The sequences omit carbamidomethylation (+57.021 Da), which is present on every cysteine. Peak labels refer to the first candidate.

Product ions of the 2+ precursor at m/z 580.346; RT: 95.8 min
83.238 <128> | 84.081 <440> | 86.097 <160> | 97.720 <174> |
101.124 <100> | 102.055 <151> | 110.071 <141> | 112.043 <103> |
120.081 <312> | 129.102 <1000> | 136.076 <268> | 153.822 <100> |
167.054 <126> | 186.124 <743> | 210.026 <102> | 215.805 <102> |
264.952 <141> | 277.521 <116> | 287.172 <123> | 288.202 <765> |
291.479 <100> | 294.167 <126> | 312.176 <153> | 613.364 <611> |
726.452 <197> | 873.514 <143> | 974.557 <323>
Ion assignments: 84.081 (imm. K-NH3); 86.097 (imm. L/I); 120.081 (imm. F); 186.124 (b2); 287.172 (b3); 288.202 (y2); 613.364 (y5); 726.452 (y6); 873.514 (y7); 974.557 (y8)
Putative IDs:
1. GKTFLPLDLR	99%
Chemical formula: C54H90N14O14
Share of listed intensity explained: 55%
Backbone bonds with an ion: 5 of 9
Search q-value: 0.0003
Protein match: Uncharacterized protein (CHLRE_14g617900v5, A8HNX3)
Location: 82-91
Measured neutral mass: 1158.677 Da
Residues whose order the peaks leave open: G1-K2, P6-D8, L9-R10

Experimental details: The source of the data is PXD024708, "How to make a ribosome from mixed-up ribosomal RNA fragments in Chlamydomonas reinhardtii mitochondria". The sample was obtained from Chlamydomonas reinhardtii. Cleavage enzyme: trypsin. Data were collected on Q Exactive.